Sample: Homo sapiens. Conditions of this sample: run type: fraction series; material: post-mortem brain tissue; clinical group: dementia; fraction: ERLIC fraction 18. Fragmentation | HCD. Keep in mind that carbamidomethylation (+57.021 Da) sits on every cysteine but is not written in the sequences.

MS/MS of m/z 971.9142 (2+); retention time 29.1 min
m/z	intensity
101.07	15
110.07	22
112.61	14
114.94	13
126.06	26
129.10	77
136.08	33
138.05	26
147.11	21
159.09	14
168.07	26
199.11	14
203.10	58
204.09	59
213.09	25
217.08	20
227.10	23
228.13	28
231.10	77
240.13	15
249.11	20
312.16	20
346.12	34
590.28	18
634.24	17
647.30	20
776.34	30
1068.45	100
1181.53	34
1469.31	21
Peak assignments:
147.11: y1 +K
590.28: y5
647.30: y6 +G
776.34: y7 +E
1068.45: y9 +YE
1181.53: y10 +L
231.10: b2 +TE
129.10: y1-H2O
213.09: b2-H2O
203.10: a2
346.12: internal TED
101.07: immonium Q
136.08: immonium Y
159.09: immonium W
Top hit: TETEDWLYEEGEDQAK
Est. probability: 90%
Also possible: none close
Modified residues: none
Monoisotopic mass: 1941.8116 Da
Error: +1.2 ppm
Share of listed intensity explained: 60%
Bonds covered: 7 of 15
Protein: Heat shock protein 105 kDa (HSPH1, Q92598)
Protein's organism: Homo sapiens
Observed mass: 1941.814 Da
Order not shown by the fragments: T1-E2, T3-W6, Y8-E9, E12-A15